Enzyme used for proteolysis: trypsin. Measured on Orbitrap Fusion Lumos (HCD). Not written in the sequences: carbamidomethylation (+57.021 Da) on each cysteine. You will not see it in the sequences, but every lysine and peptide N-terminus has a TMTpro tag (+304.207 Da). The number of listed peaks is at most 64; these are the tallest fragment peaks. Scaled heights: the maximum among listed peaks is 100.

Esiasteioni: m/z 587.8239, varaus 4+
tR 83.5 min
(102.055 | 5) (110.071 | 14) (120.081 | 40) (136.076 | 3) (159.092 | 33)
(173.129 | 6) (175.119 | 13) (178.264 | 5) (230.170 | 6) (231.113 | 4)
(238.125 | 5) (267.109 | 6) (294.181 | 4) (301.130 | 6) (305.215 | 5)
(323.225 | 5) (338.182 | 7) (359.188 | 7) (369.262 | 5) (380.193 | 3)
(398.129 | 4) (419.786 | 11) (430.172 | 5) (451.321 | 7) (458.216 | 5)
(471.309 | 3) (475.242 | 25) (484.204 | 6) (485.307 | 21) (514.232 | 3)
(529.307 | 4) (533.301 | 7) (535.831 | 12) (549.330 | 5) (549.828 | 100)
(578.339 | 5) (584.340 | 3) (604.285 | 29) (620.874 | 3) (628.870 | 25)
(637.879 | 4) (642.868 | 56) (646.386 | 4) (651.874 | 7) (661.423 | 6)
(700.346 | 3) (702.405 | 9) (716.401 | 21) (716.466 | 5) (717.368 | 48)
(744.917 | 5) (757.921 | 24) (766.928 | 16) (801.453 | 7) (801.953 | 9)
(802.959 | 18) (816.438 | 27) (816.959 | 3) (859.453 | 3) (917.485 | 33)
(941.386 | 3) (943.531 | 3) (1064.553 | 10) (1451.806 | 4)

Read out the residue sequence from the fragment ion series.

Precursor m/z 587.8239, charge 4+, neutral mass 2347.266 Da.

y series, reading in from the C-terminus, initial value water plus a proton (19.018):
y1 175.119: +156.101 = R
y2 338.182: +163.063 = Y
y3 475.242: +137.060 = H
y4 604.285: +129.043 = E
y5 717.368: +113.083 = L/I
y6 816.438: +99.070 = V
y7 917.485: +101.047 = T
y8 1064.553: +147.068 = F
Difference between MH+ and the last y ion: 1283.72 = an unassigned stretch

Together the steps give (1283.72 Da)FTVLEHYR, with each open stretch written as its mass. I and L are not distinguished.

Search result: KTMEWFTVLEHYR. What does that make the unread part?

- (tmtpro)-K(tmtpro)TMEW: calculated 1283.719, observed 1283.72
The whole peptide comes to 2347.264 Da, against 2347.266 measured.

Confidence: 99%
Labelled peaks: 175.119 -> y1, 338.182 -> y2, 475.242 -> y3, 238.125 -> y3++, 604.285 -> y4, 717.368 -> y5, 359.188 -> y5++, 816.438 -> y6, 917.485 -> y7, 1064.553 -> y8, 369.262 -> b1++, 419.786 -> b2++, 485.307 -> b3++, 549.828 -> b4++, 642.868 -> b5++, 716.401 -> b6++, 766.928 -> b7++, 458.216 -> y3-NH3, 700.346 -> y5-NH3, 757.921 -> b7-H2O++, 267.109 -> int. EH, 301.130 -> int. HY, 380.193 -> int. LEH, 430.172 -> int. EHY, 102.055 -> imm(E), 110.071 -> imm(H), 120.081 -> imm(F), 136.076 -> imm(Y), 159.092 -> imm(W), 305.215 -> whole tag